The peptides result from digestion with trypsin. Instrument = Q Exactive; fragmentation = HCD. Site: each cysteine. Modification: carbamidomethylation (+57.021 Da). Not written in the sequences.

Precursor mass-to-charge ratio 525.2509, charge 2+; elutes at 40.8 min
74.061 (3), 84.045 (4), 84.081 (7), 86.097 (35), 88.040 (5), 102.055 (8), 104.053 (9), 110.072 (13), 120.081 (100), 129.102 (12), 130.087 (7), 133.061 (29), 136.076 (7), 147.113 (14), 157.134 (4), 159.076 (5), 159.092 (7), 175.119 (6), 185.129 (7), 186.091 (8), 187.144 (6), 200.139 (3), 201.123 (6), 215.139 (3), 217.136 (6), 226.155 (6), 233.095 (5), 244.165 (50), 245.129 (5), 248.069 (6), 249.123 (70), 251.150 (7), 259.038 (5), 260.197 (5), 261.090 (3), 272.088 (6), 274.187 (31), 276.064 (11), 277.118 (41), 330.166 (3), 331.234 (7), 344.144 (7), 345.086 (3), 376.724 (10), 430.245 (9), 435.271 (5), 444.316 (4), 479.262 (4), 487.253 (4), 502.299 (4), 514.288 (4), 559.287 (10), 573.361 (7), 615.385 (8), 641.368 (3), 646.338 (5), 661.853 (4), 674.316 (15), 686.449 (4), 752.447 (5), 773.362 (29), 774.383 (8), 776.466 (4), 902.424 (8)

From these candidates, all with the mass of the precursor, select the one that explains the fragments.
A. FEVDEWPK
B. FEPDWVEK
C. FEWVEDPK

A (FEVDEWPK). b and y ions matched to peaks: 7 for A, 3 for B and 4 for C.

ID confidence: almost certain
Matched peaks: imm. F = 120.081 | a2+ = 249.123 | y2+ = 244.165 | b2+ = 277.118 | y5+ = 674.316 | y1+ = 147.113 | y1-H2O+ = 129.102 | y4+ = 559.287 | y3+ = 430.245 | y7+ = 902.424 | imm. E = 102.055 | imm. W = 159.092 | internal EVD = 344.144 | imm. K-NH3 = 84.081 | y1-NH3+ = 130.087 | y2-H2O+ = 226.155 | imm. D = 88.040 | imm. E-H2O = 84.045